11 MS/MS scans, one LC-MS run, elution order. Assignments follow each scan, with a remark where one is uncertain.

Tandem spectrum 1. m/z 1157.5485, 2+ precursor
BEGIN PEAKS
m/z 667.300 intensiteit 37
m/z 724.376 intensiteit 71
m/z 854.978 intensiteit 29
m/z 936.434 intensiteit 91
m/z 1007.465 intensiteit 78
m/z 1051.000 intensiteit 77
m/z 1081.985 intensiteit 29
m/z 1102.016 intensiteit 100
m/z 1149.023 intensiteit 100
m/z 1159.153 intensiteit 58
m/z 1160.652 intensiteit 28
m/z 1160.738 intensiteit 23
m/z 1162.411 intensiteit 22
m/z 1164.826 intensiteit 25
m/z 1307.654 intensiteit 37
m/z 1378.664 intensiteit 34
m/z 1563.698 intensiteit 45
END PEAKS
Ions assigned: y6 at 724.376, y12 at 1307.654, y13 at 1378.664, b8 at 936.434, b9 at 1007.465, b6-H2O at 667.300, precursor-NH3 2+ at 1149.023
Best candidate: LTGSYYHNANLGNANIYSAN(deam)R (confidence 0.25); other (confidence 0.75)

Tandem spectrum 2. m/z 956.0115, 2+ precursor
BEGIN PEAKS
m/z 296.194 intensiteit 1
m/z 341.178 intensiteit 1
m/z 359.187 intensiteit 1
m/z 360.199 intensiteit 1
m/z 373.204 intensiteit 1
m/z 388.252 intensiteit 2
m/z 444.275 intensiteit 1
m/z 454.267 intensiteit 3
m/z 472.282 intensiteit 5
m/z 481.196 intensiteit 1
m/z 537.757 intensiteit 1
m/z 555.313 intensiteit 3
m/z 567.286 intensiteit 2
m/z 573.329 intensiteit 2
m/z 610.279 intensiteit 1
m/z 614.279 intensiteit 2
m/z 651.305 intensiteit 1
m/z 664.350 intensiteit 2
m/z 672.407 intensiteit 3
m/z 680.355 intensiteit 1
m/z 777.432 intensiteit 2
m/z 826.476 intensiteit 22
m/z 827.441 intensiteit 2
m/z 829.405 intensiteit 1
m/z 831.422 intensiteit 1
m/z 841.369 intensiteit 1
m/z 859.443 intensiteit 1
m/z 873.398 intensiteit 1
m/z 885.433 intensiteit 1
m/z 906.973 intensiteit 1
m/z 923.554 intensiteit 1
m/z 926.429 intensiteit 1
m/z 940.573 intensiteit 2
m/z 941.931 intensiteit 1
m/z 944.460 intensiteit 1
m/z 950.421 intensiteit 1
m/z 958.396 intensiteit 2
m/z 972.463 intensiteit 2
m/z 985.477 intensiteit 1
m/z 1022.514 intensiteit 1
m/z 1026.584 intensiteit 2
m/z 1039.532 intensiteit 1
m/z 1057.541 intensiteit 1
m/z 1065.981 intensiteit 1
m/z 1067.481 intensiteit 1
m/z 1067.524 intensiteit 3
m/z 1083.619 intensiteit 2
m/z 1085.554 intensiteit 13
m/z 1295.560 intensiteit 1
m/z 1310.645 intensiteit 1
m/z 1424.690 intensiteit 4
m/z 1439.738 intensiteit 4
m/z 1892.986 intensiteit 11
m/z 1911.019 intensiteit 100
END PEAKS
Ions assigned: y3 at 388.252, y6 at 672.407, y8 at 826.476, y10 at 1026.584, y11 at 1083.619, y15 at 1439.738, y17 2+ at 827.441, b4 at 359.187, b5 at 472.282, b6 at 573.329, b10 at 885.433, b11 at 972.463, b12 at 1085.554, b15 at 1310.645, b16 at 1424.690, b4-H2O at 341.178, b5-H2O at 454.267, b6-H2O at 555.313, b12-H2O at 1067.524, a11 at 944.460, precursor at 1911.019, int. PGANVQ at 567.286
Best candidate: VTGTITDGT(-h2o)GSLPGANVQIK (confidence 0.50); VTGTITD(-h2o)GTGSLPGANVQIK (confidence 0.25); VTGTIT(-h2o)DGTGSLPGANVQIK (confidence 0.15)
Same sequence; the site is what is uncertain.

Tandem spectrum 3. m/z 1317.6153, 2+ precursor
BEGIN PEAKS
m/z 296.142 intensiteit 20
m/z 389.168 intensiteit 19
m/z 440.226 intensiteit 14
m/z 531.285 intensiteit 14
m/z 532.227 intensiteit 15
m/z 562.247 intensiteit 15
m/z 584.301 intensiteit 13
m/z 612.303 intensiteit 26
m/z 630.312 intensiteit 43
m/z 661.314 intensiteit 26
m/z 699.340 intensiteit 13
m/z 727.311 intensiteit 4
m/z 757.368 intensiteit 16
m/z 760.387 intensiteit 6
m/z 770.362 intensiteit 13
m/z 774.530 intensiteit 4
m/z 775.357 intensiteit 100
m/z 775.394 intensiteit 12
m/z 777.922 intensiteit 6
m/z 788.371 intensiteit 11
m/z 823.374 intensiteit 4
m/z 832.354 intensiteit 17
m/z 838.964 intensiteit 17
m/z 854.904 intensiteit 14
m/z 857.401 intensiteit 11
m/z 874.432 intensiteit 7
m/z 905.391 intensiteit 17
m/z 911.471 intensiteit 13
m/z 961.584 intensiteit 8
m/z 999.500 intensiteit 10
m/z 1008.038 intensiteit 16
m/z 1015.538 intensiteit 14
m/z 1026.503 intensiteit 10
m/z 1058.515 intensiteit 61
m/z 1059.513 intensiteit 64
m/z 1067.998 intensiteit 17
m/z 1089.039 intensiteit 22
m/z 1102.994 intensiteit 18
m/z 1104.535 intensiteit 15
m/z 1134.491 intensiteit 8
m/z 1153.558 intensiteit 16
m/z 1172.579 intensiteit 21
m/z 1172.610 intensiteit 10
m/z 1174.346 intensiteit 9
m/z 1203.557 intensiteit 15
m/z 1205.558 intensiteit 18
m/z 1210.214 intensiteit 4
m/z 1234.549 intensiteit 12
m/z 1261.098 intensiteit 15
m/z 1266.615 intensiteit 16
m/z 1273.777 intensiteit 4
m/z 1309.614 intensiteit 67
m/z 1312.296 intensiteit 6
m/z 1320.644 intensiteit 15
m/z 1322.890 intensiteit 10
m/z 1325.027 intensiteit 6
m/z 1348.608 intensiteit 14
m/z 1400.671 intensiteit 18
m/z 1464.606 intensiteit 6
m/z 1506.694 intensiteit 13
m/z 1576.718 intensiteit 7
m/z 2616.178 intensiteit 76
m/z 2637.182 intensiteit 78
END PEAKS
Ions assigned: y5 at 562.247, y6 at 661.314, y7 at 775.357, y8 at 874.432, y10 at 1058.515, y13 at 1400.671, y24 2+ at 1203.557, b7 at 630.312, b9 at 788.371, b13 at 1234.549, b14 at 1348.608, b16 at 1576.718, b7-H2O at 612.303, b8-H2O at 699.340, b9-H2O at 770.362, b10-H2O at 857.401, a9 at 760.387, y10 iso1 at 1059.513
Best candidate: DLTTAGASASDIMNN(deam)IPSVNVDQDGK (confidence 0.25); DLTTAGASASDIMN(deam)NIPSVNVDQDGK (confidence 0.20); other (confidence 0.55)
Same sequence; the site is what is uncertain.

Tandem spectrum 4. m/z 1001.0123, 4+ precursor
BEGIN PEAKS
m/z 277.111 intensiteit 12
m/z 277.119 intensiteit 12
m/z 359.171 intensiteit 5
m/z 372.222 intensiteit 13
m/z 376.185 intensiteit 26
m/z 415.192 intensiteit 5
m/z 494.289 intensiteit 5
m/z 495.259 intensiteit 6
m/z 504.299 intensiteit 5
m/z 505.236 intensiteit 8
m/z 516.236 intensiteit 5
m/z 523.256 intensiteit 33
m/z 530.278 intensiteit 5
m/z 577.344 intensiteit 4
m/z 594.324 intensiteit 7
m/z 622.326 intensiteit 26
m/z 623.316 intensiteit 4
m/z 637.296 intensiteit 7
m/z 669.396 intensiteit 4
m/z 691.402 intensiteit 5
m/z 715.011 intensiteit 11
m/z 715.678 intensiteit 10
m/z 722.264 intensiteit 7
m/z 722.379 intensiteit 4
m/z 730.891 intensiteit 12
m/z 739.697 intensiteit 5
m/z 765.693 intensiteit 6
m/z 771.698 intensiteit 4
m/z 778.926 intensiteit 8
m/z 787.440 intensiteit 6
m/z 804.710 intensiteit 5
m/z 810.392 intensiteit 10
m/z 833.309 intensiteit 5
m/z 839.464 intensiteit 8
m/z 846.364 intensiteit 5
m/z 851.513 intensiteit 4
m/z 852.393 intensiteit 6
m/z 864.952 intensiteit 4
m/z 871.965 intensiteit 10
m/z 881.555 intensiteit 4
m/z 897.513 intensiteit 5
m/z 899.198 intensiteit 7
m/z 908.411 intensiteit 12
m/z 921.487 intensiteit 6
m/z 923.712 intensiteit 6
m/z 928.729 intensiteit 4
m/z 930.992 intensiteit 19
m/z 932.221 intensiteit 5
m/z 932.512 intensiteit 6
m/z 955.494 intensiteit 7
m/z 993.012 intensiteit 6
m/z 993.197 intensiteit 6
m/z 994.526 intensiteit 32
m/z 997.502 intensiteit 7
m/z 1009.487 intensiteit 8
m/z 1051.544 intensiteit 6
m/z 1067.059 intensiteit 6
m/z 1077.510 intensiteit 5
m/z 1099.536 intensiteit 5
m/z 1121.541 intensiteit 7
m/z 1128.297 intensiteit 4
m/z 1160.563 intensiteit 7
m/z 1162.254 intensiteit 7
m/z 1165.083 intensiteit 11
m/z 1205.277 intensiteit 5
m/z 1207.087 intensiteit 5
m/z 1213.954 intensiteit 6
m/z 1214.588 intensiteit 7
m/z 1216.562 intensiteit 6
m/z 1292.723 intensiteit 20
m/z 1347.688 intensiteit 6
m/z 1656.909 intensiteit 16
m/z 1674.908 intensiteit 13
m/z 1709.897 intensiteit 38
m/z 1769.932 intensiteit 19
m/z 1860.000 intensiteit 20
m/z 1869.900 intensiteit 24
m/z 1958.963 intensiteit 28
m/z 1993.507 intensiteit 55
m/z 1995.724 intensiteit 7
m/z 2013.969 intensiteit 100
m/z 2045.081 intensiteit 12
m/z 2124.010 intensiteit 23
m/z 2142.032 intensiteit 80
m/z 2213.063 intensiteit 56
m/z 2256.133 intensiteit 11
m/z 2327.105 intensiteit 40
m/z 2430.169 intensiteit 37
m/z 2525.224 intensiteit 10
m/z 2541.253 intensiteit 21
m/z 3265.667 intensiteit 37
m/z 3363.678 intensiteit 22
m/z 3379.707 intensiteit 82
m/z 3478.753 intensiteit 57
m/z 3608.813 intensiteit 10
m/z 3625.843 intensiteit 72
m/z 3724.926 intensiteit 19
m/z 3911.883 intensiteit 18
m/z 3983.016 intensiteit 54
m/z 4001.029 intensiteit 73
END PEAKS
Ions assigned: y4 at 372.222, y10 2+ at 504.299, y13 at 1292.723, y17 at 1709.897, y18 at 1869.900, y20 at 2013.969, y21 at 2142.032, y22 at 2213.063, y23 at 2327.105, y24 2+ at 1214.588, y25 at 2541.253, y28 3+ at 955.494, y32 at 3265.667, y33 at 3379.707, y34 at 3478.753, y35 at 3625.843, y36 at 3724.926, b2 at 277.119, b3 at 376.185, b4 at 523.256, b5 at 622.326, b8 at 908.411, b12 at 1347.688, b13 2+ at 730.891, b14 2+ at 787.440, b15 at 1674.908, b17 at 1860.000, b18 2+ at 994.526, b19 at 2045.081, y21-H2O at 2124.010, y35-NH3 at 3608.813, b4-H2O at 505.236, b13-NH3 2+ at 722.379, b14-NH3 2+ at 778.926, b15-H2O at 1656.909, b17-H2O 2+ at 921.487, a4 at 495.259, precursor at 4001.029, int. TNAQ at 415.192
Best candidate: EFVFVNN(deam)GTKPLIITNAQGSC(cam)GC(cam)TVPTSPKEPIAPGAK (confidence 0.80); EFVFVN(deam)NGTKPLIITNAQGSC(cam)GC(cam)TVPTSPKEPIAPGAK (confidence 0.15)
Same sequence; the site is what is uncertain.

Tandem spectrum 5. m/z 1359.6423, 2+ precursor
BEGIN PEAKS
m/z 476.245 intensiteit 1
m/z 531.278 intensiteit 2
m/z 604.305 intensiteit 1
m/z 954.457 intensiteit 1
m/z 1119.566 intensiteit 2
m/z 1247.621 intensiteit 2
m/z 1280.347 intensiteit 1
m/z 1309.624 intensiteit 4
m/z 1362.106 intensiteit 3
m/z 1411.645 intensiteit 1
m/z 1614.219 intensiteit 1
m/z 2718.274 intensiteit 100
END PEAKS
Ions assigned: y8 at 954.457, b4 at 476.245, b5 at 604.305, b9 at 1119.566, b10 at 1247.621, precursor at 2718.274
Best candidate: LYAQQWTEVQYPQETQ(deam)YDLTGR (confidence 0.35); other (confidence 0.65)

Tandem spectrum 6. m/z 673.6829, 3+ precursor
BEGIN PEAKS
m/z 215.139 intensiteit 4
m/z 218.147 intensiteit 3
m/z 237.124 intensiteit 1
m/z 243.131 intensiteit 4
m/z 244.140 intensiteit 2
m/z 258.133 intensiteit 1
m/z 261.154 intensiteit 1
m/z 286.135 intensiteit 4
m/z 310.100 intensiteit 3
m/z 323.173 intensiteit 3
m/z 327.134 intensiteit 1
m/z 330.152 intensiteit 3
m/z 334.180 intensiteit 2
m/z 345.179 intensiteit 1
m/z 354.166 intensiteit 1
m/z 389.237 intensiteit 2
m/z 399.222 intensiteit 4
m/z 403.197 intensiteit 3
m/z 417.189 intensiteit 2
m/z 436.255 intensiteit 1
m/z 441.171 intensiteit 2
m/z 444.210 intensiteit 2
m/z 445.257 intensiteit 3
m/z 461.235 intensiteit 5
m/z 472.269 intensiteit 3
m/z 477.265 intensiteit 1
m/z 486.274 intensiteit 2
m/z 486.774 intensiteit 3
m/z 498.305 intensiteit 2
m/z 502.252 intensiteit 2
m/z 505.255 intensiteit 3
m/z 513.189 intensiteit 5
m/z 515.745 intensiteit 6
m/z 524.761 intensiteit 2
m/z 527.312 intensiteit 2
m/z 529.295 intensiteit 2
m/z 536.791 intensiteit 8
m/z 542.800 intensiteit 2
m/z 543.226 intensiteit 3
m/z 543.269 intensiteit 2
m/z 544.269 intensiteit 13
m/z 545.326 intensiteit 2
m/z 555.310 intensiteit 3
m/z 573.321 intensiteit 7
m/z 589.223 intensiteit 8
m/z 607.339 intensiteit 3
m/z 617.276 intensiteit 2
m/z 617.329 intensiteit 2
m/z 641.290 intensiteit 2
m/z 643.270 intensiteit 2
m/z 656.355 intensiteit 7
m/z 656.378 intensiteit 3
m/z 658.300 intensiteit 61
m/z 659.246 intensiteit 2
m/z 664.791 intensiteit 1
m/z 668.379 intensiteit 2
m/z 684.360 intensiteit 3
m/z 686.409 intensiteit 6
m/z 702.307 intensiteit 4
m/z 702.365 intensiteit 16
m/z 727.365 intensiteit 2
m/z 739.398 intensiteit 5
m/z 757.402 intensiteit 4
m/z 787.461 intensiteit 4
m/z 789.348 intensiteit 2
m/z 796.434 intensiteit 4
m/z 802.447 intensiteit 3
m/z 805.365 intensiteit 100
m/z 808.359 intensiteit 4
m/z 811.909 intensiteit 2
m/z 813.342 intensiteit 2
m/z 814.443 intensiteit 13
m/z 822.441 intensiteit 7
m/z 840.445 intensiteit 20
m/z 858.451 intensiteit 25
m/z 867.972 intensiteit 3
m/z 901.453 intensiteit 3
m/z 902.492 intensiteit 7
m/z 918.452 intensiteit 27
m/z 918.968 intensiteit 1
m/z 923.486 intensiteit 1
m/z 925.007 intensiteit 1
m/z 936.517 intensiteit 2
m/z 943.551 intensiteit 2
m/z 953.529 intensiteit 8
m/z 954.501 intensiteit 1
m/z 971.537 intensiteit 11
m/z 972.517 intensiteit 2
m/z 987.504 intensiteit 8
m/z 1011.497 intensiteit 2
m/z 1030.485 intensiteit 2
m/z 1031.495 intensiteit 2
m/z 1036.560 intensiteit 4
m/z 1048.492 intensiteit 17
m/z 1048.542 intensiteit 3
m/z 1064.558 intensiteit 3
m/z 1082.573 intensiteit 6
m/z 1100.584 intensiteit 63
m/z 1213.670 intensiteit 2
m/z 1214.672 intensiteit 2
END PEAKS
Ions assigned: y2 at 218.147, y4 at 461.235, y6 2+ at 330.152, y9 at 1048.492, y9 2+ at 524.761, b3 at 286.135, b4 at 399.222, b5 at 527.312, b6 at 656.355, b7 at 757.402, b8 at 858.451, b9 at 971.537, b9 2+ at 486.274, b10 at 1100.584, b11 at 1213.670, b11 2+ at 607.339, b16 2+ at 901.453, y4-NH3 at 444.210, y5-H2O at 544.269, y6-H2O at 641.290, y7-NH3 at 789.348, y9-H2O at 1030.485, y9-H2O 2+ at 515.745, y17-H2O 2+ at 972.517, b7-H2O at 739.398, b8-H2O at 840.445, b9-H2O at 953.529, b9-NH3 at 954.501, b9-H2O 2+ at 477.265, b10-H2O at 1082.573, y9-H2O iso1 at 1031.495, b11 iso1 at 1214.672
Best candidate: GDIIKETTLEIFN(-nh3)TQDAK (confidence 0.70); other (confidence 0.30)

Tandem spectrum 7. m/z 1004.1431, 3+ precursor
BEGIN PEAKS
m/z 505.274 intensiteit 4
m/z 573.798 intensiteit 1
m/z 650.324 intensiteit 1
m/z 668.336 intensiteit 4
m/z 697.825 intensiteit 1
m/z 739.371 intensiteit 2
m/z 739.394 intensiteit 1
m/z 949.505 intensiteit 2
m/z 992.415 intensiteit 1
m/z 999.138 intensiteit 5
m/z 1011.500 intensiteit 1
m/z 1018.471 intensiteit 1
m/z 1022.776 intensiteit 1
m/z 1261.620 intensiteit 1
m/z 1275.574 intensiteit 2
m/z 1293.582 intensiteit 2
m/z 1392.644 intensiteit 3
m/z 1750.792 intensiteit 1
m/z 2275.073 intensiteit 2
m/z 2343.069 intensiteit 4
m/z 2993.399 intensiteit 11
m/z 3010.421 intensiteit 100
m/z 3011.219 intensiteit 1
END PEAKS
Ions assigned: y4 at 505.274, y5 at 668.336, y6 at 739.371, y8 at 949.505, b12 at 1275.574, b22 at 2343.069, y5-H2O at 650.324, y10-H2O 2+ at 573.798, y11-NH3 at 1261.620, precursor at 3010.421
Best candidate: DAN(-nh3)GHYYGISTIVTQENTNPLAYTQTR (confidence 0.15); DANGHYYGISTIVTQEN(-nh3)TNPLAYTQTR (confidence 0.10); DANGHYYGISTIVTQENTN(-nh3)PLAYTQTR (confidence 0.10); other (confidence 0.65)
Same sequence; the site is what is uncertain.

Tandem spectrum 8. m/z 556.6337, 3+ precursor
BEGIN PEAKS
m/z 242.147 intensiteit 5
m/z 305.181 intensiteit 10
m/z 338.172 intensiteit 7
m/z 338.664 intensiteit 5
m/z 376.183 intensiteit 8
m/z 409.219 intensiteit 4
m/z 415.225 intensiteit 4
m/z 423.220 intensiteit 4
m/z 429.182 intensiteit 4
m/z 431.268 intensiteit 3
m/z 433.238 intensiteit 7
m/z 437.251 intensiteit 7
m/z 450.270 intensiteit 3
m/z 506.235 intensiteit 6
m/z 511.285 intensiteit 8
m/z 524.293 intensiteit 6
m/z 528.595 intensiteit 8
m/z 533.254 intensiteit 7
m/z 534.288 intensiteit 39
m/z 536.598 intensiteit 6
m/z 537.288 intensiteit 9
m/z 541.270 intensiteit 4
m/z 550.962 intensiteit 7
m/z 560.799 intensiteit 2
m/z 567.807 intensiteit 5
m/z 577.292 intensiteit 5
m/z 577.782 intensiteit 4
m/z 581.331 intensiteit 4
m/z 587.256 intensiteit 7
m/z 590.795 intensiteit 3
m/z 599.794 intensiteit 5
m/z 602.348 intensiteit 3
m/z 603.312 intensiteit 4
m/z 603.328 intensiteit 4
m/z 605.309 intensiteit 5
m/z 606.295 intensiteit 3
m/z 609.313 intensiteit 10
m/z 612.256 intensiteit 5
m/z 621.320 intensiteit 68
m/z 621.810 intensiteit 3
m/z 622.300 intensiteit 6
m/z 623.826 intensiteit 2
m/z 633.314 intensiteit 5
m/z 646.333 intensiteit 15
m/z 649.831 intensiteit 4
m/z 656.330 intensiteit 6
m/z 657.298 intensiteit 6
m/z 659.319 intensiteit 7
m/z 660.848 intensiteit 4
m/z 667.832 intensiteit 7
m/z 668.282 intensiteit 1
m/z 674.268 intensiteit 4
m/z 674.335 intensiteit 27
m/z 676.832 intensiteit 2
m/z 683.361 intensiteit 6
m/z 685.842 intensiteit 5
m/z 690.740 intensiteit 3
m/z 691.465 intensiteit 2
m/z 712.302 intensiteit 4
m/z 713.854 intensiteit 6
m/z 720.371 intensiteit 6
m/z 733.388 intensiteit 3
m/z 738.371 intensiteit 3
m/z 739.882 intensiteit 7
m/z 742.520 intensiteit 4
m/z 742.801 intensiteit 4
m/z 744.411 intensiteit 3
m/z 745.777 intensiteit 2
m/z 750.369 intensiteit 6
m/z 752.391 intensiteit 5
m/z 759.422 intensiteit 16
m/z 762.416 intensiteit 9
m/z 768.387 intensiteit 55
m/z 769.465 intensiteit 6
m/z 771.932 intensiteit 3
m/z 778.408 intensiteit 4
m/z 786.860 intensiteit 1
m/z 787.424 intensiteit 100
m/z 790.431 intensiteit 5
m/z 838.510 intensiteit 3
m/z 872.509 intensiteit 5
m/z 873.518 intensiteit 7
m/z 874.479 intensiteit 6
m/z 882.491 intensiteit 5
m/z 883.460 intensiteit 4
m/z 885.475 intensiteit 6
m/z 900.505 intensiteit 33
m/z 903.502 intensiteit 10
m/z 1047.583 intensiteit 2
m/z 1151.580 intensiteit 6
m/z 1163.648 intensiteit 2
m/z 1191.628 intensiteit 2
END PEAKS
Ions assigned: y3 at 305.181, y4 at 433.238, y5 at 534.288, y6 at 621.320, y7 at 768.387, y11 2+ at 621.810, y12 2+ at 685.842, b6 at 674.335, b7 at 787.424, b8 at 900.505, b9 at 1047.583, y4-H2O at 415.225, y6-H2O at 603.312, y7-H2O at 750.369, y7-NH3 2+ at 376.183, y12-H2O 2+ at 676.832, y13-H2O 2+ at 733.388, b6-H2O at 656.330, b8-H2O at 882.491, precursor-NH3 3+ at 550.962, int. IQ at 242.147
Best candidate: LAIQPELLFSTQGTK with a sodium ion in place of a proton (+21.982 Da) (unlocalised) (confidence 0.90)

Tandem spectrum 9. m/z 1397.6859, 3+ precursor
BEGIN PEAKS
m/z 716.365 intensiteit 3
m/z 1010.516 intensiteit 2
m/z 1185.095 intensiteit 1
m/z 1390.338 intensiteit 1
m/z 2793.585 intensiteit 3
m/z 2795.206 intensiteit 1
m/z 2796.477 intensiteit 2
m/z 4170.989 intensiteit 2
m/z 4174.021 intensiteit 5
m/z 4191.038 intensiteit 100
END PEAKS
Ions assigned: y19 2+ at 1010.516, b7 at 716.365, precursor at 4191.038
Best candidate: N(deam)GLVSMLGVTNGNLNQSNEEVFYTAGPNTNTTHSPSILAK (confidence 0.45); other (confidence 0.55)

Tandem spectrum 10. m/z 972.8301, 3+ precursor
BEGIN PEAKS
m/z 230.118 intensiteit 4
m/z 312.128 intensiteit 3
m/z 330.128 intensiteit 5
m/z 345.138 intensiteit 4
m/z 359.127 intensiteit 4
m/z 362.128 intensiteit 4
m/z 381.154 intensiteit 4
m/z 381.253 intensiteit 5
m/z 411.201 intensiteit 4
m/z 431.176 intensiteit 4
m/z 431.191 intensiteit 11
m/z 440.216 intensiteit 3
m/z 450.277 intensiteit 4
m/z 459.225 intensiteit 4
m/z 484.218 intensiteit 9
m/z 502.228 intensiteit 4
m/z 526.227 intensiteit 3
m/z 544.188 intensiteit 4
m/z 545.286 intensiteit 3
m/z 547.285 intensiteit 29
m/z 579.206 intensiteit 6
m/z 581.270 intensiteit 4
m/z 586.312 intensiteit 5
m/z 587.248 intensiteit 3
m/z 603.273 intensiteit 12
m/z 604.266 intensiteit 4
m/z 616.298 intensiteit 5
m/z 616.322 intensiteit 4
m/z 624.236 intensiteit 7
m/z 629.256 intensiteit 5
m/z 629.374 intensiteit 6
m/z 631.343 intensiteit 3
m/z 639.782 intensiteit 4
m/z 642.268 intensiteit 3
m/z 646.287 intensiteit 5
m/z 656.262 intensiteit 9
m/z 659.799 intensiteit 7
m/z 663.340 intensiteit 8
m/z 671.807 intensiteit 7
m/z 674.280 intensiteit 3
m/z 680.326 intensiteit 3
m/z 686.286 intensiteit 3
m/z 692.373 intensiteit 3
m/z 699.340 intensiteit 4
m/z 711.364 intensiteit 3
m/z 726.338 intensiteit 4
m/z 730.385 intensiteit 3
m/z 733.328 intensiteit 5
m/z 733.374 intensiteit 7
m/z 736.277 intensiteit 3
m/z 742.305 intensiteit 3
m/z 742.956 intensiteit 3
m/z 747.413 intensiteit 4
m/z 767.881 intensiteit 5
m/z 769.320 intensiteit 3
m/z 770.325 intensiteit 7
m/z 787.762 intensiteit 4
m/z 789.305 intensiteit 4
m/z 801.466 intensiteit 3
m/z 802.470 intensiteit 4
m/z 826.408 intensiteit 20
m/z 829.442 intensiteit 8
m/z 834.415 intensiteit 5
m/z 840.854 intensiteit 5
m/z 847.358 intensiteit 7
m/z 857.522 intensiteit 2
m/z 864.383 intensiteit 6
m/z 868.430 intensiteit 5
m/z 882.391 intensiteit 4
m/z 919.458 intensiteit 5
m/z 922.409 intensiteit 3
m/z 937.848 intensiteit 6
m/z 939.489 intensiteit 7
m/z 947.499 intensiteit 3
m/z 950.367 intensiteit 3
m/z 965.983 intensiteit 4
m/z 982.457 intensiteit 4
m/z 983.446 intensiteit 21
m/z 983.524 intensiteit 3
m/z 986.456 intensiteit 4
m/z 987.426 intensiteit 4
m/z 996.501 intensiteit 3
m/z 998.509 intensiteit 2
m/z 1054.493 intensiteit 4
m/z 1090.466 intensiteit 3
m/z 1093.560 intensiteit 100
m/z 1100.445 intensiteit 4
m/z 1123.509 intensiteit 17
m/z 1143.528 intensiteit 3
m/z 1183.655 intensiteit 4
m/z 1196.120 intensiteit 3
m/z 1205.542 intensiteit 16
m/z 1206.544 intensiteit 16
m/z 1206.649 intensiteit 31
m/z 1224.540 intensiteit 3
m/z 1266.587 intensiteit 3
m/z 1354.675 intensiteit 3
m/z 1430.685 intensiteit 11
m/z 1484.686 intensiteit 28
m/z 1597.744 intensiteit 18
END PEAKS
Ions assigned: y6 at 663.340, y7 at 826.408, y8 at 939.489, y9 at 996.501, y10 at 1093.560, y10 2+ at 547.285, y11 at 1206.649, y23 2+ at 1196.120, b4 at 526.227, b6 at 769.320, b7 at 882.391, b8 at 983.446, b9 at 1054.493, b14 at 1484.686, b15 at 1597.744, y16-NH3 2+ at 829.442, b3-NH3 at 362.128, b5-NH3 at 624.236, b7-H2O at 864.383, b10-H2O at 1123.509, b11-H2O at 1224.540, int. PGIYSL at 631.343
Best candidate: NTYFN(deam)QITASTQGGLIIPGIYSLSNSR (confidence 0.50); N(deam)TYFNQITASTQGGLIIPGIYSLSNSR (confidence 0.30); NTYFNQ(deam)ITASTQGGLIIPGIYSLSNSR (confidence 0.15)
Same sequence; the site is what is uncertain.

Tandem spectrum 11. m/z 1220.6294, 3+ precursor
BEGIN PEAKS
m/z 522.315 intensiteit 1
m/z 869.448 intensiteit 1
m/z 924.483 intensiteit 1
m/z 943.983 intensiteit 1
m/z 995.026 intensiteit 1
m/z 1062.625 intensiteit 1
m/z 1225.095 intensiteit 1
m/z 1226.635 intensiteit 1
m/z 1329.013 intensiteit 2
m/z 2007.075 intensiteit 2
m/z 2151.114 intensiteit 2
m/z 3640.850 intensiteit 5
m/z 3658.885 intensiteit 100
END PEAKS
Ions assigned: -
Best candidate: unidentified

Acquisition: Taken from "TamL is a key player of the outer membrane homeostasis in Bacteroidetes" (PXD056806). Material from Flavobacterium johnsoniae was analysed. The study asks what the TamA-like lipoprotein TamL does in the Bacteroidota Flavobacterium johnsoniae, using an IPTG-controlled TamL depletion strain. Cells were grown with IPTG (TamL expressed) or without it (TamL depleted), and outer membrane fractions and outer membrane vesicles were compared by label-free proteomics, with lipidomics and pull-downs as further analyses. Recorded for this sample: medium: CYE medium. For digestion, trypsin was used. Recorded on timsTOF Pro.